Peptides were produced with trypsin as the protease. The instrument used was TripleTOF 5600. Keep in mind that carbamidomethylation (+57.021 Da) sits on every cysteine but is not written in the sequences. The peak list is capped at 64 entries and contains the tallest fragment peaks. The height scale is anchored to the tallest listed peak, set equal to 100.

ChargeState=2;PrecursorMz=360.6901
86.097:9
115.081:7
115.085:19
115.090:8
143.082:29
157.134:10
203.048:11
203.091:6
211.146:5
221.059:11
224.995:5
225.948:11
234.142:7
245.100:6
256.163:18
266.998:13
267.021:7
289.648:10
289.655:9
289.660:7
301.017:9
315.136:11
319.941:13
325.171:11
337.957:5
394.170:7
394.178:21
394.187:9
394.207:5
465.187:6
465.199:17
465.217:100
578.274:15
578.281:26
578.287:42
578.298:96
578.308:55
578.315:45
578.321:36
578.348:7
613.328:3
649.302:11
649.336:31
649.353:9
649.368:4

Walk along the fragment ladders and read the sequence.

The precursor m/z of 360.6901 at charge 2+ translates to a neutral mass of 719.366 Da.

y series, reading in from the C-terminus, initial value water plus a proton (19.018):
y2 234.142: +215.124 = perhaps K + S (order unknown)
y3 394.178: +160.036 = C(+57.02)
y4 465.217: +71.039 = A
y5 578.298: +113.081 = L/I
y6 649.336: +71.038 = A
What is left from the last y ion to MH+: 71.04 = A

b series, N-terminal residue first, counted from a proton (1.007):
b2 143.082: +142.075 = possibly A + A
b3 256.163: +113.081 = L/I

What the steps support is AALAC{215.124}; they leave the rest open. Each L may be isoleucine.

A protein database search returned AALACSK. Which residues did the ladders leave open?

215.124 Da is SK, whose residues add up to 215.127.
Calculated mass 719.364 Da; observed 719.366 Da.

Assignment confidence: 95%
Fragment ions:
- y2+, 234.142
- y3+, 394.178
- y4+, 465.217
- y5+, 578.298
- y5++, 289.655
- y6+, 649.336
- y6++, 325.171
- b2+, 143.082
- b3+, 256.163
- a2+, 115.085
- immonium L/I, 86.097